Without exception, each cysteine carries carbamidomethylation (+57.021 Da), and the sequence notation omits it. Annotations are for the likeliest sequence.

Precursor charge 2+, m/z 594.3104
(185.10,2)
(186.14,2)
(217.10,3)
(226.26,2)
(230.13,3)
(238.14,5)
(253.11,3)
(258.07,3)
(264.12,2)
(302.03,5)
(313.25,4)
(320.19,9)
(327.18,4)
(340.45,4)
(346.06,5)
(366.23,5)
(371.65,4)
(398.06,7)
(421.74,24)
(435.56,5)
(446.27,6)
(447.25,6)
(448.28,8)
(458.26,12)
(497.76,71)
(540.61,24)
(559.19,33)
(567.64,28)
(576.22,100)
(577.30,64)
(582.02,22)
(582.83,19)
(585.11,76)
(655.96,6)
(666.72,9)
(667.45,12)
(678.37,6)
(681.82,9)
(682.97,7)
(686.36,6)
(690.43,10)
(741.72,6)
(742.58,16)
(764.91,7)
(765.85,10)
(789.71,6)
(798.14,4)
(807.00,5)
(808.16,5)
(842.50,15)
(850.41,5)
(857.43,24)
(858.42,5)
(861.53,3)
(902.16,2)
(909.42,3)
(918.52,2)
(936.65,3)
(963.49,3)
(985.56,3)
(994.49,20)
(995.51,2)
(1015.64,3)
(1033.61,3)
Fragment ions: {"226.26": "y2 +AK(+8)", "327.18": "y3 +T", "742.58": "y6 +WTQ", "857.43": "y7 +D", "994.49": "y8 +H", "497.76": "y8^2", "446.27": "b4", "861.53": "b7 +WTQ", "1033.61": "b9 +TA", "313.25": "b3-18", "585.11": "p-18^2", "858.42": "y7 M+1", "995.51": "y8 M+1"}
Putative IDs:
1. GK(+8)HDWTQTAK(+8) | near certain, 99%
Calculated monoisotopic mass: 1186.6066 Da
Mass error: -0.3 ppm
Matched intensity: 30%
Cleavages seen: 6 of 9
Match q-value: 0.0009
Observed mass: 1186.606 Da

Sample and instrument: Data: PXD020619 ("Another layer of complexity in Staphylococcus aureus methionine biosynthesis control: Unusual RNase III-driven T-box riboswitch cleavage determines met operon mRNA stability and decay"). The sample comes from Staphylococcus aureus subsp. aureus str. Newman. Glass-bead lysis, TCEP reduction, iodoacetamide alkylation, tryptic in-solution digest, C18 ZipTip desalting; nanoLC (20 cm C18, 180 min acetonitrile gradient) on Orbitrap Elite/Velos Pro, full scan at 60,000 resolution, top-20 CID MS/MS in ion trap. Recorded for this sample: strain: Newman; material: cells; medium: chemically defined medium without methionine; treatment: methionine addition after methionine deprivation; dose: 10 mM methionine. The peptides result from digestion with trypsin. Expect fragment mass errors of up to 0.5 m/z.